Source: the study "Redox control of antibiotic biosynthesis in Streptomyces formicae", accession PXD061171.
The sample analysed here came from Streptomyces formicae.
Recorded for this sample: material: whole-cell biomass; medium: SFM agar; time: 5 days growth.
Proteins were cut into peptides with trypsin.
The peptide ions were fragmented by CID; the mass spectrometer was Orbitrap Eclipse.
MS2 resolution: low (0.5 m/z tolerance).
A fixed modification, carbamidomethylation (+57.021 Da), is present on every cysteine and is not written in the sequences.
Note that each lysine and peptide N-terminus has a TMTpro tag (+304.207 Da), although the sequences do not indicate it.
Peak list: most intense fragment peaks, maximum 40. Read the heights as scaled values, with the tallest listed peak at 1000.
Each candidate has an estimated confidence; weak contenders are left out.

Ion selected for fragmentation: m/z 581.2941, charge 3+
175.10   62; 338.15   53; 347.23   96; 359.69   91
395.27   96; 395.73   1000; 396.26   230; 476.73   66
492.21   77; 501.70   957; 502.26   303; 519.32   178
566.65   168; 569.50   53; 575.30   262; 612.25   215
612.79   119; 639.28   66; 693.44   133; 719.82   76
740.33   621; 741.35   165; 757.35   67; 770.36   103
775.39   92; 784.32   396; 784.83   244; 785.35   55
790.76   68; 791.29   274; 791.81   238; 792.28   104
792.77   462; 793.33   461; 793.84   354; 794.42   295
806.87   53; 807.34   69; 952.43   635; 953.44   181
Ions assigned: 175.10 y1, 492.21 y4, 639.28 y5, 740.33 y6, 952.43 y8, 476.73 y8^2, 612.25 y10^2, 519.32 b2, 338.15 b3^2, 395.73 b4^2, 501.70 b6^2, 719.82 b10^2, 784.32 b11^2, 775.39 b11-H2O^2, 575.30 prec-H2O^3, 741.35 y6 isotope, 953.44 y8 isotope
Possible identities:
#1 VDRDPDTFTSER: very strong, 99%
Mods: only the fixed ones
Elemental formula: C67[13C]7H117N19[15N]2O27
Calculated mass: 1740.8603 Da
Precursor mass error: +0.1 ppm
Source protein: Putative cytochrome P450 hydroxylase (KY5_2597, A0A291Q7Z9)
Protein positions: 66-77
Species: Streptomyces formicae
Precursor neutral mass: 1740.860 Da